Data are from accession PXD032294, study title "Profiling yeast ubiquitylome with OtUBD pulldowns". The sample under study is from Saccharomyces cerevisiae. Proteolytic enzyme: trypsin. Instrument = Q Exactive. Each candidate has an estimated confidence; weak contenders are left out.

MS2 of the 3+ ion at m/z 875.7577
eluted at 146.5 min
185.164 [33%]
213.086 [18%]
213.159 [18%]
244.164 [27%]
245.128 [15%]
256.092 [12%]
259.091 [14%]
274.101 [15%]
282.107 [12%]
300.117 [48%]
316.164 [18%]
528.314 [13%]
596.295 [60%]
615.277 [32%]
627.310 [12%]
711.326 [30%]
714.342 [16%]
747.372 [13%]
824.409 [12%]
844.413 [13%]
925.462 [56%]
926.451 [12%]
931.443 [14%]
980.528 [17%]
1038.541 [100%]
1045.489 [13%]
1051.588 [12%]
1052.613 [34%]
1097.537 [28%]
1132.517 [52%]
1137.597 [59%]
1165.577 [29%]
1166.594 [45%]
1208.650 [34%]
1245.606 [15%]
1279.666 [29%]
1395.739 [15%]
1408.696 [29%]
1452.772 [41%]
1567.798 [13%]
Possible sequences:
  GVTNFEVGDQVAYISNSTFAQYSK - probable, 90%
Chemical formula: C117H173N29O40
Monoisotopic mass: 2624.2395 Da
Error: +4.5 ppm
Precursor neutral mass: 2624.251 Da
Marked peaks:
596.30: y5
747.37: b7
844.41: y7
931.44: y8
1045.49: y9
1132.52: y10
1245.61: y11